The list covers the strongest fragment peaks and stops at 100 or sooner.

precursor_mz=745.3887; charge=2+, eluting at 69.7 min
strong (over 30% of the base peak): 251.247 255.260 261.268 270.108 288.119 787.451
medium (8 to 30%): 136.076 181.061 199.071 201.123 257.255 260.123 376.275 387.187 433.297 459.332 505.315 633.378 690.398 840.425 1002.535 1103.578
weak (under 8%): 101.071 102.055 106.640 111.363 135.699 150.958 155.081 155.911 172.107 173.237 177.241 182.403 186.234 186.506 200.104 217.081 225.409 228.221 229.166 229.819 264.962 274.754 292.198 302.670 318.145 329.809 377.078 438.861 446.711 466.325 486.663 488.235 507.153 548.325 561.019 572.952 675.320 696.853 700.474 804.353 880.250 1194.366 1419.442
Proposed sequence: [+42.0106]-SSAVTSQPGQEK[+229.1629], probability 0.99
PTMs: acetylation on the N-terminus and a TMT 6/10/11-plex tag on K12 | Chemical formula: C59[13C]4H105N16[15N]O24 | Bond coverage: 9 of 11 | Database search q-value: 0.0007 | Order taken from the database: S1-S2, S6-Q7
Peaks accounted for: 376.275 y1 +K[+229.1629]; 505.315 y2 +E; 633.378 y3 +Q; 690.398 y4 +G; 787.451 y5 +P; 1002.535 y7 +SQ; 1103.578 y8 +T; 217.081 b2 +[+42.0106]-SS; 288.119 b3 +A; 387.187 b4 +V; 488.235 b5 +T; 199.071 b2-H2O; 270.108 b3-H2O; 102.055 a1; 260.123 a3; 155.081 int PG; 201.123 int VT; 101.071 imm Q

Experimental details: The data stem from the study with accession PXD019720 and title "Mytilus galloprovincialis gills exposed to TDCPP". The biological material was derived from Mytilus galloprovincialis. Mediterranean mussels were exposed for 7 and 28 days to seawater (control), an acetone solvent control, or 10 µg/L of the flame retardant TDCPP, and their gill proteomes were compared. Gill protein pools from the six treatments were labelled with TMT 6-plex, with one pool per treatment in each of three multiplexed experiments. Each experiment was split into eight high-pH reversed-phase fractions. Sample details: run type: fraction series; material: gills; mixed conditions: control, solvent control (acetone) and TDCPP 10 µg/L at 7 and 28 days; extract: high pH reversed-phase peptide fraction; fraction: fraction 1. Proteins were digested with trypsin. The spectra were recorded on LTQ Orbitrap Elite.